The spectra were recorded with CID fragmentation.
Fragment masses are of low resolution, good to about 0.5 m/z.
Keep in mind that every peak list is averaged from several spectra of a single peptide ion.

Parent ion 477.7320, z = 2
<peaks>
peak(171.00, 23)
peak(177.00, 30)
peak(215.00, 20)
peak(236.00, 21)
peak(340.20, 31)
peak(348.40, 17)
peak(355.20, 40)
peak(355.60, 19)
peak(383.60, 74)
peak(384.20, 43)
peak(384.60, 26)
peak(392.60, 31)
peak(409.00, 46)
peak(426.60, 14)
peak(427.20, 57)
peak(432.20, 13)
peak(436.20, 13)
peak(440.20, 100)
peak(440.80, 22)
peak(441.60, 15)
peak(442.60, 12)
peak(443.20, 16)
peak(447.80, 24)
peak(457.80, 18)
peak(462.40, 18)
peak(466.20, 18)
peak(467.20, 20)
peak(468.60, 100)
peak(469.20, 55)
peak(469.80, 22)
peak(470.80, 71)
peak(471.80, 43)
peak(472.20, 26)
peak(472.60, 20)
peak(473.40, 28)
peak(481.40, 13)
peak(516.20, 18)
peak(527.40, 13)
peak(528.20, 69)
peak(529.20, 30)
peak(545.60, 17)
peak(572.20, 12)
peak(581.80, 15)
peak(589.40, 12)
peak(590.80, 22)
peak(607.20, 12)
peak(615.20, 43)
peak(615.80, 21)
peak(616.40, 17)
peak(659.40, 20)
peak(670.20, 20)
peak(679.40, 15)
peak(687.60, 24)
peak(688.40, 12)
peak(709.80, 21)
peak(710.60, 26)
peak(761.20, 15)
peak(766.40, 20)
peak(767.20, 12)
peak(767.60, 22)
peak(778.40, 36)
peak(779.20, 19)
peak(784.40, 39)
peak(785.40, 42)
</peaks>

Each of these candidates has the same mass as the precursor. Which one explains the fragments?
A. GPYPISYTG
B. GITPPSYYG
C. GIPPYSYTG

Option C, GIPPYSYTG. In terms of matched b and y ions, the counts are 6 for A, 3 for B and 9 for C.

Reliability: very strong, 99%
Labelled peaks:
171.00	b2
177.00	y2
340.20	y3
427.20	y4
468.60	precursor-H2O^2+
528.20	b5
529.20	b5 isotope
615.20	b6
778.40	b7
784.40	y7